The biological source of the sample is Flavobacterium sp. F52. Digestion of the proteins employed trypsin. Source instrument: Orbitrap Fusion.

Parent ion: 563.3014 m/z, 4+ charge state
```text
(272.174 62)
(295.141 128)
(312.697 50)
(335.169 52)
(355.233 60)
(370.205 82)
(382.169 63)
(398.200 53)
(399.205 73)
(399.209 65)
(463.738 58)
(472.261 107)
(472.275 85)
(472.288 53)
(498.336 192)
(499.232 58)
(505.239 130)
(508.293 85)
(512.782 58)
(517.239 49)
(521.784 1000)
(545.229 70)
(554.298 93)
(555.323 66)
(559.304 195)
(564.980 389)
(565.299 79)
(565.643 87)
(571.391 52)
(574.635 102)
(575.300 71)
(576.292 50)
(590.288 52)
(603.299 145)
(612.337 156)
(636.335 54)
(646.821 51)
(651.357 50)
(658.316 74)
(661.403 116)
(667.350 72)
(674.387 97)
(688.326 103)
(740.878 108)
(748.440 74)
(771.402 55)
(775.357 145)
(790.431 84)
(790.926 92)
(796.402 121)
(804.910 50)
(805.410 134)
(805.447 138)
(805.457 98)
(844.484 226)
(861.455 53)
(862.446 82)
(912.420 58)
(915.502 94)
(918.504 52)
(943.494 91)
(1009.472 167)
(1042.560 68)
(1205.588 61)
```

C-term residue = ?
K, lysine.

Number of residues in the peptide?
Residue count: 20.

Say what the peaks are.
y6 688.326
y7 +S 775.357
y8 +H 912.420
y9 +P 1009.472
y9^2 505.239
y11 +PV 1205.588
y11^2 603.299
y12^2 +K 667.350
y13^2 +F 740.878
y14^2 +Q 804.910
y15^2 +I 861.455
y15^3 574.635
y16^3 +I 612.337
y14-NH3^2 796.402
b4-H2O 398.200
internal IIQ 355.233
internal FKPV 472.288

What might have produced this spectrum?
QSSIIIQFKPVPHSSFSYGK
Match probability: 0.99

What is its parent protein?
Glucose-6-phosphate 1-dehydrogenase (zwf, A0AAC9D3U8, Flavobacterium anhuiense), residues 354 to 373.

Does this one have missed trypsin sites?
There are none.